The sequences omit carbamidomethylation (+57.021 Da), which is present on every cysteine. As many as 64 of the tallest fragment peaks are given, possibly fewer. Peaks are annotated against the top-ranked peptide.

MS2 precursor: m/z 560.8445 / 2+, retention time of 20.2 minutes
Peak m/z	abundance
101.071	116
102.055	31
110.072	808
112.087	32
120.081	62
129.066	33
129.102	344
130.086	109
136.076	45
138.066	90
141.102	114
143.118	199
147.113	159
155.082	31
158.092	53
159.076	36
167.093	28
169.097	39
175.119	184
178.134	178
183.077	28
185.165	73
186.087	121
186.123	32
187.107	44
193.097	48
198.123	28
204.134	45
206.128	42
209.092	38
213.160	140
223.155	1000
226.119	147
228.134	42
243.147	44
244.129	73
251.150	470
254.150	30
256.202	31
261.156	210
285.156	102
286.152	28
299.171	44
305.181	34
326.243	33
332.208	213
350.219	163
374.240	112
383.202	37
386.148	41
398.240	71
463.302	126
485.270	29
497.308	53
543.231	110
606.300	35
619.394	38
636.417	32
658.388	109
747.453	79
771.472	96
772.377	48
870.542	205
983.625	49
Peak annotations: {"y1": 147.113, "y2": 261.156, "y3": 374.240, "y6": 658.388, "y7": 771.472, "y8": 870.542, "y9": 983.625, "b2": 251.150, "b3": 350.219, "b4": 463.302, "b6": 619.394, "b7": 747.453, "y1-H2O": 129.102, "y1-NH3": 130.086, "y2-H2O": 243.147, "y2-NH3": 244.129, "y4-NH3": 485.270, "b3-H2O": 332.208, "a2": 223.155, "GQ-CO internal": 158.092, "IV-CO internal": 185.165, "GQ internal": 186.087, "IV internal": 213.160, "LN internal": 228.134, "VGQ internal": 285.156, "GQL internal": 299.171, "IVL internal": 326.243, "LVGQ internal": 398.240, "immonium Q": 101.071, "immonium H": 110.072}
Putative peptide: HIVLVGQLNK (99%)
Mods: none
Chemical formula: C51H89N15O13
Calculated monoisotopic mass: 1119.6764 Da
Bonds covered: 8 of 9
Order taken from the database: V5-G6

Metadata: Species sampled: Methylomonas sp. Protease: trypsin. These are HCD spectra acquired on Q Exactive Plus.